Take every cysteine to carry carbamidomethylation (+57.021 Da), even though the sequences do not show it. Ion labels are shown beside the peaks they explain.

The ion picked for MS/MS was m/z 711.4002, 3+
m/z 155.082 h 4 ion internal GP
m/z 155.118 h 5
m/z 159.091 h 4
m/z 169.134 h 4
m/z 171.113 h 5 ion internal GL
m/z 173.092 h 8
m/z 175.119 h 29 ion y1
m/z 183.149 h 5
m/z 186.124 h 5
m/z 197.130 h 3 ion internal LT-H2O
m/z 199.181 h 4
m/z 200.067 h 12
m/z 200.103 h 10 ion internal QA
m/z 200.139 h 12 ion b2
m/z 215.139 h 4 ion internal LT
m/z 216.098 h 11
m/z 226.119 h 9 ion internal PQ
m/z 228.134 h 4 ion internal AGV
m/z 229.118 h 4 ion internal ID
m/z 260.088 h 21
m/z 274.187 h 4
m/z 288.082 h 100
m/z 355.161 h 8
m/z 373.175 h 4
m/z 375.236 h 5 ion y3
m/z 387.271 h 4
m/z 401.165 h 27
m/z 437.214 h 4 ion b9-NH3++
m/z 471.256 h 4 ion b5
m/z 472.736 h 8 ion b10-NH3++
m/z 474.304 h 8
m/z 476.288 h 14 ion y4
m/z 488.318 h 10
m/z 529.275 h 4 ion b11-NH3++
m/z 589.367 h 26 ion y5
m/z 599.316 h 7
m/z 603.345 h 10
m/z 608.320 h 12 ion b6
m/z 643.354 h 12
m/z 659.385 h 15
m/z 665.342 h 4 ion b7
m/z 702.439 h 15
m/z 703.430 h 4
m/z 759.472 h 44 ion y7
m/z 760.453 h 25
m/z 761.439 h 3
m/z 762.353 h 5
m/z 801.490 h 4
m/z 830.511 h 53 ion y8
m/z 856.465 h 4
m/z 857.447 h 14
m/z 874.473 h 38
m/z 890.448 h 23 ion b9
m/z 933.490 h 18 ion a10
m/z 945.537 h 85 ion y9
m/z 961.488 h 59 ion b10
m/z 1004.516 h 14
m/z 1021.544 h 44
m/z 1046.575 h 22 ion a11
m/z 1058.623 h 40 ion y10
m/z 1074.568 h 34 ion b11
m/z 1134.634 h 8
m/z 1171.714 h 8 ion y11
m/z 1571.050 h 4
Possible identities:
  KAGVDHGPQALIDAGLLTSLR (prob. 0.99)
Modified residues: none
Chemical formula: C93H158N28O29
Calculated monoisotopic mass: 2131.1750 Da
Intensity explained: 54%
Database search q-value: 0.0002
Observed mass: 2131.179 Da

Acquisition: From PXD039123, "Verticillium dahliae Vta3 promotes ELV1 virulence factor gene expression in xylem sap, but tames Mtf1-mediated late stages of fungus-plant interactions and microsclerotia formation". The analysed material came from Verticillium dahliae JR2. Recorded for this sample: strain: JR2; material: mycelium; medium: potato dextrose medium; time: 5 days growth; extract: GFP-Trap pull-down eluate. Cleaved with trypsin. Acquisition instrument: Q Exactive HF. Charge deconvolution was applied to those fragments whose charge was readable.